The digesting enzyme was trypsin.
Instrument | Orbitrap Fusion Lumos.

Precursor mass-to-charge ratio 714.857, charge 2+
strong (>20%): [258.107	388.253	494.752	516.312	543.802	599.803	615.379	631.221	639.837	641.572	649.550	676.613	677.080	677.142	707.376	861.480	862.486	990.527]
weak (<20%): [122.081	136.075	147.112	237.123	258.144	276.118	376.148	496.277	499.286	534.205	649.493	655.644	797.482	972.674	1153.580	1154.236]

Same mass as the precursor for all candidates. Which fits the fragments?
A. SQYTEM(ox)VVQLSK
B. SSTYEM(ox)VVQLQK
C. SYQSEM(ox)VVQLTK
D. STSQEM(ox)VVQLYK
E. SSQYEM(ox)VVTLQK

Answer: B, SSTYEM(ox)VVQLQK.

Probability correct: 99%
Ions assigned:
- 147.112: y(1)
- 388.253: y(3)
- 516.312: y(4)
- 615.379: y(5)
- 861.480: y(7)
- 990.527: y(8)
- 1153.580: y(9)
- 276.118: b(3)
- 258.144: y(2)-NH3
- 499.286: y(4)-NH3
- 797.482: y(7)-CH4SO
- 258.107: b(3)-H2O
- 136.075: Y immonium